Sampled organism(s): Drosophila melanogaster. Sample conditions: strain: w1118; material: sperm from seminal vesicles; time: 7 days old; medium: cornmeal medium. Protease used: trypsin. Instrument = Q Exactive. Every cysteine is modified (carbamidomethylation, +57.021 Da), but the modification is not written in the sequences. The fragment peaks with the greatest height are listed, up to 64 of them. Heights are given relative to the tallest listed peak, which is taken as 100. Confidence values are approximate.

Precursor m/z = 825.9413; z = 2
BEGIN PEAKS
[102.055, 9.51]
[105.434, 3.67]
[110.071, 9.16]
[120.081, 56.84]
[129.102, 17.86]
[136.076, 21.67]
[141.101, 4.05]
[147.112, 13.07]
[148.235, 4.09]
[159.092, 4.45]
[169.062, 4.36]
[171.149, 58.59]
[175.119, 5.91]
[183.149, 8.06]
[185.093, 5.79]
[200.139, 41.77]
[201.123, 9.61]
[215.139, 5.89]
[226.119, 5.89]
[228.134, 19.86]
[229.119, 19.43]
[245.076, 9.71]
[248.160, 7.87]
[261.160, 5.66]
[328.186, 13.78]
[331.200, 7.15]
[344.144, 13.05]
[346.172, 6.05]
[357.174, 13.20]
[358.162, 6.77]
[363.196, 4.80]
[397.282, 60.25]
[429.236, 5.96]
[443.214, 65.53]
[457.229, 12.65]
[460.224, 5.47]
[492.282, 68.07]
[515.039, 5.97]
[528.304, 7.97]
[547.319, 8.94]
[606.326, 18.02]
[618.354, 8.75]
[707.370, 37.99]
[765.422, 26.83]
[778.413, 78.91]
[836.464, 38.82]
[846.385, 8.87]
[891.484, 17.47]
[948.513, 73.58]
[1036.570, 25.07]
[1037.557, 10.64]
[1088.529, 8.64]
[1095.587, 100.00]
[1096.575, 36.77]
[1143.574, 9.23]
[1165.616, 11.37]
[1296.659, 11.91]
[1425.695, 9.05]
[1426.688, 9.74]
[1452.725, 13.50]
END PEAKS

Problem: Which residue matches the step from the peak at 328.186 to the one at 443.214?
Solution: Here the gap is 115.028, a match for aspartate (D) with its residue mass of 115.027.

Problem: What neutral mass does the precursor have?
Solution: First m/z − 1.00728, then × 2: 1649.868 Da.

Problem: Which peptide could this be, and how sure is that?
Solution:
1. VVEDIFGIATNPFTK, 99%

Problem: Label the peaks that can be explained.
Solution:
ion	m/z
immonium E	102.055
immonium F	120.081
y1-H2O	129.102
y1	147.112
a2	171.149
internal VE-CO	201.123
internal VE	229.119
internal ED	245.076
y2	248.160
internal IF	261.160
b3	328.186
internal VED	344.144
internal EDI	358.162
b4	443.214
internal VEDI	457.229
y4	492.282
y5	606.326
y6	707.370
y7	778.413
y8	891.484
y9	948.513
y10	1095.587
y13	1452.725
Looks chimeric with: NIEMESLAFAALTSR (2+, m/z 826.92): y1 175.119, b2 228.134, b3 357.174, y3 363.196, y5 547.319, y6 618.354, y7 765.422, y8 836.464, y10 1036.570, y11 1165.616, y12 1296.659, y13 1425.695